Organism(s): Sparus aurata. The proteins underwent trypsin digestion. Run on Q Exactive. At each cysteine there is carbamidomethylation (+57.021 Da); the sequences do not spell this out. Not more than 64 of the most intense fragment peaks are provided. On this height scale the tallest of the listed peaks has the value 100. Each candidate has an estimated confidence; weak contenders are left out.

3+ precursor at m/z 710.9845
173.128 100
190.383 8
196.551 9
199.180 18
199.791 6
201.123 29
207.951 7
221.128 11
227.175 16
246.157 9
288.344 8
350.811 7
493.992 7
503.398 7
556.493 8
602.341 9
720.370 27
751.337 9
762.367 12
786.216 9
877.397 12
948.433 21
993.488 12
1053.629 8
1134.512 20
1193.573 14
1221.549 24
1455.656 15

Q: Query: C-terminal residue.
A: R (arginine).

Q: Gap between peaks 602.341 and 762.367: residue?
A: Measured gap 160.026 versus residue mass 160.031: a match to cysteine (C) with carbamidomethylation.

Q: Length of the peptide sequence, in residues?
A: Residues: 18.

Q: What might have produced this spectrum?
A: SIVTDCPHSWADCVAWAR, confident

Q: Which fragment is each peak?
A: y2 = 246.16, y5 = 602.34, y6 = 762.37, y7 = 877.40, y8 = 948.43, y9 = 1134.51, y10 = 1221.55, y12 = 1455.66, b2 = 201.12, a2 = 173.13

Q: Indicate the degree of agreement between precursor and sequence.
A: The mass error is -4.4 ppm, as the calculated m/z is 710.9877.

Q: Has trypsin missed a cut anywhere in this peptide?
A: None present.